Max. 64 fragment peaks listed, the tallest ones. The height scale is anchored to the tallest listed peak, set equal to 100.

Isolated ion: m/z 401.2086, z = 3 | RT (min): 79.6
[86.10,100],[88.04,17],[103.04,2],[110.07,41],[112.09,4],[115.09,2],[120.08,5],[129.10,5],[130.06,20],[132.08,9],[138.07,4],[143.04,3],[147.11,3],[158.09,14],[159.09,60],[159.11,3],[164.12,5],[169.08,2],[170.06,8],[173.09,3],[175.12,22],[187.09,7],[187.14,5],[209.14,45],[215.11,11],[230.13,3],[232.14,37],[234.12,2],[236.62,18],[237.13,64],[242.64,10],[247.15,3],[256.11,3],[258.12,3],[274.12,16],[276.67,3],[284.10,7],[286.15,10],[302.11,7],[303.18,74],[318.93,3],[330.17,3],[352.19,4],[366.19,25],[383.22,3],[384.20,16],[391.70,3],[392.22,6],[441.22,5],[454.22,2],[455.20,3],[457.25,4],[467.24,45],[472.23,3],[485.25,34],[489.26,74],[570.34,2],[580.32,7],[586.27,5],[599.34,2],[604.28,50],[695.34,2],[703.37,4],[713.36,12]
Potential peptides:
  HVFTIDWAGR	99%
Molecular formula: C56H80N16O14
Calculated mass: 1200.6040 Da
Precursor mass error: -0.0 ppm
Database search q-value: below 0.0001
Peak assignments: 86.10 (Imm-L/I), 489.26 (y4), 303.18 (y3), 237.13 (b2), 159.09 (Imm-W), 604.28 (y5), 209.14 (a2), 467.24 (b4-H2O), 110.07 (Imm-H), 232.14 (y2), 485.25 (b4), 366.19 (b3-H2O), 175.12 (y1), 236.62 (y4-NH3²⁺), 88.04 (Imm-D), 384.20 (b3), 274.12 (internal-DW-CO), 158.09 (y1-NH3), 713.36 (b6), 215.11 (y2-NH3), 286.15 (y3-NH3), 580.32 (b5-H2O), 302.11 (internal-DW), 120.08 (Imm-F), 586.27 (y5-H2O), 441.22 (b7-H2O²⁺), 457.25 (a4), 112.09 (Imm-R-NH3), 472.23 (y4-NH3), 258.12 (internal-WA), 230.13 (internal-WA-CO), 247.15 (internal-VF), 234.12 (b4-H2O²⁺), 695.34 (b6-H2O)

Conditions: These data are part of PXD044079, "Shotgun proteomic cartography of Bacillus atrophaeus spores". This sample is of Bacillus atrophaeus ATCC 9372 origin. Conditions of this sample: strain: ATCC 9372; material: spores; extract: SDS-PAGE single band, trypsin digest. The protease here was trypsin. Spectra from Q Exactive HF.